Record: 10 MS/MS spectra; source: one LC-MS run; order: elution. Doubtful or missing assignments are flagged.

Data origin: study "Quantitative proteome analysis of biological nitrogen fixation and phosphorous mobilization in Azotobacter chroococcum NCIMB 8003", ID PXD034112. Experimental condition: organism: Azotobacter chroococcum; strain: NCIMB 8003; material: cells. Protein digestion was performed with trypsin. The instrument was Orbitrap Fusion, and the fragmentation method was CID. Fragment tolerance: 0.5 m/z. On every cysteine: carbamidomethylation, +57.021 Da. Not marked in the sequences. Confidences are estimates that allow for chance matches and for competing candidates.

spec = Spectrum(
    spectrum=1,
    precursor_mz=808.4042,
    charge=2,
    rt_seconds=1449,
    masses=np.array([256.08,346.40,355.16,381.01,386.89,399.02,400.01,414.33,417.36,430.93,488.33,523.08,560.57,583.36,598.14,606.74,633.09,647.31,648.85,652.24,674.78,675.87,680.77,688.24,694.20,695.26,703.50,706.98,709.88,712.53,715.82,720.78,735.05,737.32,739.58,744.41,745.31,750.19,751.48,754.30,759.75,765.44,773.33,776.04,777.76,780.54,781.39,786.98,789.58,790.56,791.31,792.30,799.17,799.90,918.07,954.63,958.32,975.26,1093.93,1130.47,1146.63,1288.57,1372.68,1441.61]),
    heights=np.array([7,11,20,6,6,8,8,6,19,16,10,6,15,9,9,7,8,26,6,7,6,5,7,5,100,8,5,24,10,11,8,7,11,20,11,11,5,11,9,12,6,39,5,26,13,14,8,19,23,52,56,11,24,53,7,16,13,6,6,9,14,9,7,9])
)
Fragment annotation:
647.31,y(5)
488.33,y(8)(2+) +LQS
1146.63,y(10) +GN
1288.57,y(12) +AA
744.41,y(14)(2+) +AQ
399.02,b(4)
754.30,b(8)
1441.61,b(14)
414.33,y(3)-NH3
381.01,b(4)-H2O
737.32,b(8)-NH3
799.17,p-H2O(2+)
Top candidate: QAQAAGNLQSSEQQR
Probability: 90%
Other contenders: none in contention
Neutral mass: 1614.794 Da

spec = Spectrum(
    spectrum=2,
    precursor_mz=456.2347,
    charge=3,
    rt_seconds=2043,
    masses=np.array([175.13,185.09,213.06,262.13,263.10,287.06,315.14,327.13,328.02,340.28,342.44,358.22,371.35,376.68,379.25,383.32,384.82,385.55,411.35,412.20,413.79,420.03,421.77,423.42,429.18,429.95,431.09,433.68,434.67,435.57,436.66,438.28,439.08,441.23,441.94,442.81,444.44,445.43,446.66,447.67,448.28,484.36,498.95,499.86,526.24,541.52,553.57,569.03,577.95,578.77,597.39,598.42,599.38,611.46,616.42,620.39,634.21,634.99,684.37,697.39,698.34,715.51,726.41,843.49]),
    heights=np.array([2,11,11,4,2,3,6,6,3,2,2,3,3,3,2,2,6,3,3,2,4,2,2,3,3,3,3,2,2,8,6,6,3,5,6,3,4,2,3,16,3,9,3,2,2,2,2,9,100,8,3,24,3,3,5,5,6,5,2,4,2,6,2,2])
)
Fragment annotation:
175.13,y(1) +R
262.13,y(2) +S
620.39,y(5) +RSD
441.23,y(8)(2+) +GFG
577.95,y(11)(2+) +GTD
213.06,b(2) +VL
371.35,b(4) +GT
569.03,y(11)-H2O(2+)
185.09,a(2)
Top candidate: VLGTDGFGRSDSR
Probability: 90%
Other contenders: none in contention
Neutral mass: 1365.682 Da

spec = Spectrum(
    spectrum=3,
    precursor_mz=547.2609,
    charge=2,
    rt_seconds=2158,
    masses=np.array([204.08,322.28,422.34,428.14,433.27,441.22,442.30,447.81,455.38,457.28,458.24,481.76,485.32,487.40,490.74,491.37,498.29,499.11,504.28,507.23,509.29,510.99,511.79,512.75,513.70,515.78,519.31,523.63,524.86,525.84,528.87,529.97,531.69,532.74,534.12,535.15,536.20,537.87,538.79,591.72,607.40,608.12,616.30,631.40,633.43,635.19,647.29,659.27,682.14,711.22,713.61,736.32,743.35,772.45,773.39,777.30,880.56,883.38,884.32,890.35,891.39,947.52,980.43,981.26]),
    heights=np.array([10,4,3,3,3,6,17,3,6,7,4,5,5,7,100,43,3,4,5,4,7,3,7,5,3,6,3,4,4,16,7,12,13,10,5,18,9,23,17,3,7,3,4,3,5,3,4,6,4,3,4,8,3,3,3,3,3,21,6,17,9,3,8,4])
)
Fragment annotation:
204.08,y(2) +GK
736.32,y(6)
883.38,y(7) +F
442.30,y(7)(2+)
980.43,y(8) +P
490.74,y(8)(2+)
487.40,b(4)
647.29,b(5) +C
890.35,b(7) +QD
947.52,b(8) +G
884.32,y(7) iso1
891.39,b(7) iso1
981.26,y(8) iso1
Top candidate: IPFECQDGK
Probability: 95%
Other contenders: none in contention
Neutral mass: 1092.507 Da

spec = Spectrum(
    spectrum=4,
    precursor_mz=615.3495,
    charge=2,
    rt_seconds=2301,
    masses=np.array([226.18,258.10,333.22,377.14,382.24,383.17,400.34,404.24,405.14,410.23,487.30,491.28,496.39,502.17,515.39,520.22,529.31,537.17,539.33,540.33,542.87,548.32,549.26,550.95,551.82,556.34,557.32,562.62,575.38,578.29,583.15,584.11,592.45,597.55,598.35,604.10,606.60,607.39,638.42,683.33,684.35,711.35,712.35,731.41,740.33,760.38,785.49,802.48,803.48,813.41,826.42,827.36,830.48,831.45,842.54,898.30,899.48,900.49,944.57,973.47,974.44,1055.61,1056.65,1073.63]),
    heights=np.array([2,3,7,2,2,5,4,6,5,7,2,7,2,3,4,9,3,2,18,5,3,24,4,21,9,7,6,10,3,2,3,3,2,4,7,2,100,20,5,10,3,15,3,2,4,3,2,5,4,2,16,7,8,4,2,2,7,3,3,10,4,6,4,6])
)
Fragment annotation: no assignments
Top candidate: not identified
Neutral mass: 1228.684 Da

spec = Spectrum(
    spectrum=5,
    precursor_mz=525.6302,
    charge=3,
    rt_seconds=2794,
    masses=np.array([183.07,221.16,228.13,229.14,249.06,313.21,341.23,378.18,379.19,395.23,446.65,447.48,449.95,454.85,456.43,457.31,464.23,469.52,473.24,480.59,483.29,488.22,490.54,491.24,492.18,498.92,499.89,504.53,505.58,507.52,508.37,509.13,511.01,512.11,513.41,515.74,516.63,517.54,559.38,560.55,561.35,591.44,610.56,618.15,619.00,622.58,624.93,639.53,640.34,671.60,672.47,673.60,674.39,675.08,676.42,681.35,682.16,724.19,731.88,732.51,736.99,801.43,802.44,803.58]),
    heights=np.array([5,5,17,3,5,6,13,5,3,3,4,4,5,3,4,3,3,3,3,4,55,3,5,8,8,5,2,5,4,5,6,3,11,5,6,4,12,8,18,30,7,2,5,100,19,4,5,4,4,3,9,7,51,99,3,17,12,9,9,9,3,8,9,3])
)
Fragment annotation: no assignments
Top candidate: no peptide assigned
Neutral mass: 1573.869 Da

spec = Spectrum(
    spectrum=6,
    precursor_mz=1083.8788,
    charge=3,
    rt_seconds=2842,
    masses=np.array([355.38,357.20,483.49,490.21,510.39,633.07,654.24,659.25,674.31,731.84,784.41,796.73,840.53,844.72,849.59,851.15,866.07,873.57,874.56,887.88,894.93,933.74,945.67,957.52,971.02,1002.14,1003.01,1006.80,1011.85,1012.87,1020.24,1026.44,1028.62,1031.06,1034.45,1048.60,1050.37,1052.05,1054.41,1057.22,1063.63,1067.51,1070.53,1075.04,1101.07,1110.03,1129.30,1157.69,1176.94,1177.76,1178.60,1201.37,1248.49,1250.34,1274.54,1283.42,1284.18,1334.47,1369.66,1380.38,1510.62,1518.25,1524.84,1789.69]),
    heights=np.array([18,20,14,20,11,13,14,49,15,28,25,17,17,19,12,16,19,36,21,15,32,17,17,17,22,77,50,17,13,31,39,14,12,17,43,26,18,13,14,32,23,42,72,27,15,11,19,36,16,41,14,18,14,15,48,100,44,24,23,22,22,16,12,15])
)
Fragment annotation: no assignments
Top candidate: not identified
Neutral mass: 3248.615 Da

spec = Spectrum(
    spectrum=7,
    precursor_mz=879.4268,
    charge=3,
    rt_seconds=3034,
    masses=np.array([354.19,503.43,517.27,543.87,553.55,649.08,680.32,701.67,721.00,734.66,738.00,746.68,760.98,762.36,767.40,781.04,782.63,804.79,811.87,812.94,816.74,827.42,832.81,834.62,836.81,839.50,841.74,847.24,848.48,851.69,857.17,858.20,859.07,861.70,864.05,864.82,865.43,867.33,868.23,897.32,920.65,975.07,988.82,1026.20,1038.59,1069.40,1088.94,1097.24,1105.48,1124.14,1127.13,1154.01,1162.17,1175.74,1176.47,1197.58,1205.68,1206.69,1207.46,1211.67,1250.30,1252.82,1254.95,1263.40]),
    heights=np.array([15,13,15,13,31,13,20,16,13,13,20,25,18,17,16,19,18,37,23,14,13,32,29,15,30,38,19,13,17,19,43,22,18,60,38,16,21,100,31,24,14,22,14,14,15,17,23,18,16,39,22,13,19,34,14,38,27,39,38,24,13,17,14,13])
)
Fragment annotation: no assignments
Top candidate: none found
Neutral mass: 2635.259 Da

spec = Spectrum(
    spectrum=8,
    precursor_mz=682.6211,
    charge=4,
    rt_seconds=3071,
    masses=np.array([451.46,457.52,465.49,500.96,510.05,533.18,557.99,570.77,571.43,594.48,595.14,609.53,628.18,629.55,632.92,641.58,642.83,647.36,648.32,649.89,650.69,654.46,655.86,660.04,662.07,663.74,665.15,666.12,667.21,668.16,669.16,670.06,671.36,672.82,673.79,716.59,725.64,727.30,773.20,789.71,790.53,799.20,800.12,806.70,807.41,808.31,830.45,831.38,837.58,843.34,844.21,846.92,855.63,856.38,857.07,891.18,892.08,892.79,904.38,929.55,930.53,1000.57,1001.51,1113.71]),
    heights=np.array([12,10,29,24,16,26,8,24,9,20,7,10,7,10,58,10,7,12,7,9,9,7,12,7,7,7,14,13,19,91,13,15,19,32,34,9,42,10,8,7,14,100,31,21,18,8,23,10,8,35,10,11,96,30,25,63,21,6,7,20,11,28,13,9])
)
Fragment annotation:
632.92,y(11)(2+)
668.16,y(12)(2+) +A
725.64,y(13)(2+) +N
799.20,y(14)(2+) +F
533.18,y(14)(3+)
855.63,y(15)(2+) +I
891.18,y(16)(2+) +A
773.20,y(21)(3+)
843.34,y(23)(3+) +PL
647.36,b(6)
510.05,b(10)(2+)
904.38,b(17)(2+)
830.45,b(8)-H2O
929.55,b(9)-H2O
1000.57,b(10)-H2O
1113.71,b(11)-H2O
831.38,b(8)-H2O iso1
930.53,b(9)-H2O iso1
1001.51,b(10)-H2O iso1
Top candidate: EAPLHVSNVAIFNAETNKADRVGFK
Probability: 95%
Other contenders: none in contention
Neutral mass: 2726.455 Da

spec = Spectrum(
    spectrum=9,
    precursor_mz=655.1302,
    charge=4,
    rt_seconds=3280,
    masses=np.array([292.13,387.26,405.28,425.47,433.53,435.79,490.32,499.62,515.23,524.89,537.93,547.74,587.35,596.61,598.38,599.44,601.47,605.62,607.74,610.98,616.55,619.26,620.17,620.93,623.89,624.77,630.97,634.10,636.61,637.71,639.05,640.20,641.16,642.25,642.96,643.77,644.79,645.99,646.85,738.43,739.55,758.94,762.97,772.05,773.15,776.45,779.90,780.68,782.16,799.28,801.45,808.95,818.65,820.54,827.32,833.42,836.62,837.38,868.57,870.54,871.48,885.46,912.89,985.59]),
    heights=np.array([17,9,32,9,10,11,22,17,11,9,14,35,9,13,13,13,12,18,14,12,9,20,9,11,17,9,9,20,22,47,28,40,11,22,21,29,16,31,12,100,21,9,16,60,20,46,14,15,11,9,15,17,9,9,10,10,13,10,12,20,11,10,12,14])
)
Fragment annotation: no assignments
Top candidate: no reliable match
Neutral mass: 2616.492 Da

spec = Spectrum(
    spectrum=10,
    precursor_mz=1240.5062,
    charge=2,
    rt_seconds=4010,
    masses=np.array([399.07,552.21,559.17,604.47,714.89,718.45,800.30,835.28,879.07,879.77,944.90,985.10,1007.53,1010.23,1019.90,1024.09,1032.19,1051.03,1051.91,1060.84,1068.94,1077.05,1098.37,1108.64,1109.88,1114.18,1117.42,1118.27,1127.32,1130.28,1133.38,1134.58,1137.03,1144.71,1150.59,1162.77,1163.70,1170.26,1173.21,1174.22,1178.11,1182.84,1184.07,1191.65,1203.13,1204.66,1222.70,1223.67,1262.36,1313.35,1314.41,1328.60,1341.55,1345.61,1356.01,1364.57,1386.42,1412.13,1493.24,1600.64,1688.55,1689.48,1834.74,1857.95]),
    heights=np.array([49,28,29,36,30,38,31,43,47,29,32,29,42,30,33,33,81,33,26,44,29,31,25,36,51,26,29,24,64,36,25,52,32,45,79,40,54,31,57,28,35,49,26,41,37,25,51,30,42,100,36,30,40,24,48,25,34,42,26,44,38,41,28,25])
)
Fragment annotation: no assignments
Top candidate: no reliable match
Neutral mass: 2478.998 Da